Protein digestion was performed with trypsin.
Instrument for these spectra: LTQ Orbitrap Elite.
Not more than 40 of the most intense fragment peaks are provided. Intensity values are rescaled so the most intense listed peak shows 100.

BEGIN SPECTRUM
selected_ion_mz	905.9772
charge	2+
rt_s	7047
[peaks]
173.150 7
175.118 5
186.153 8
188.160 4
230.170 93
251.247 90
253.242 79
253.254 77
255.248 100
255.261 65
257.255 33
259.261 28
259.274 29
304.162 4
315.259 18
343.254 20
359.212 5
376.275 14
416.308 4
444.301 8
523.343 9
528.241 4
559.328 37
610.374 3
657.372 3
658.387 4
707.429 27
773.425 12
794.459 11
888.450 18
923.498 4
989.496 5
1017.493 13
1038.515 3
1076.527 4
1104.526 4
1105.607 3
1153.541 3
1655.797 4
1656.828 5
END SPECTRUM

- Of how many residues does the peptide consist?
  It has 12 residues.

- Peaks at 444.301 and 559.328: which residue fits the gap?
  The residue matching the gap of 115.027 is aspartate (D), residue mass 115.027.

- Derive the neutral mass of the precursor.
  1809.940 Da, i.e. (m/z − 1.00728) × 2.

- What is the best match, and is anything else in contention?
  [TMT6plex]-LTDVDDESPSFK[TMT6plex], 99%

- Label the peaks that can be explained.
  intact tag (230.170) | a1 (315.259) | b1 (343.254) | y1 (376.275) | a2 (416.308) | b2 (444.301) | y2 (523.343) | b3 (559.328) | y3 (610.374) | y4 (707.429) | b5 (773.425) | y5 (794.459) | b6 (888.450) | y6 (923.498) | a7 (989.496) | b7 (1017.493) | a8 (1076.527) | b8 (1104.526)

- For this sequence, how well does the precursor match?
  That is an error of -0.2 ppm, since the calculated m/z is 905.9774.